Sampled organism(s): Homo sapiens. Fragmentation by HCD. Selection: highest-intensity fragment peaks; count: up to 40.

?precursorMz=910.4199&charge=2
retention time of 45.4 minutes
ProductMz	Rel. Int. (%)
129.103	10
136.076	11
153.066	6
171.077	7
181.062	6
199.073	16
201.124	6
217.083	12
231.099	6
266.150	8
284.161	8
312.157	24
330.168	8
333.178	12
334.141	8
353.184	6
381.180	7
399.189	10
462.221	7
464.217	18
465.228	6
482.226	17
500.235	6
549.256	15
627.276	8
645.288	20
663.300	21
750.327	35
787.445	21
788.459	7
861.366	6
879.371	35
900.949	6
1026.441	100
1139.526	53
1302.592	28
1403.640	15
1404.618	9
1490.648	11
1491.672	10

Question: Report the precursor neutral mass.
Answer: In daltons, 1818.825, from (m/z − 1.00728) × 2.

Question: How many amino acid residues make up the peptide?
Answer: The peptide has 16 residues.

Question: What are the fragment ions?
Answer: 333.178 y3 +GEK, 462.221 y4 +E, 549.256 y5 +S, 663.300 y6 +N, 750.327 y7 +S, 879.371 y8 +E, 1026.441 y9 +F, 1139.526 y10 +I, 1302.592 y11 +Y, 1403.640 y12 +T, 217.083 b2 +ES, 330.168 b3 +L, 129.103 y1-18, 645.288 y6-18, 861.366 y8-18, 199.073 b2-18, 312.157 b3-18, 399.189 b4-18, 500.235 b5-18, 201.124 internal-SL, 136.076 imm Y

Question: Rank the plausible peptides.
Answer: ESLSTYIFESNSEGEK
Conf.: 0.99

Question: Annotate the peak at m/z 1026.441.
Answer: The m/z 1026.441 peak is y9, meaning the last 9 residues (FESNSEGEK), charge 1+.

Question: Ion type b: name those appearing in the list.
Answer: b2 and b3.

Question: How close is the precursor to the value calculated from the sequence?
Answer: Error in ppm: +5.1 (calculated m/z 910.4153).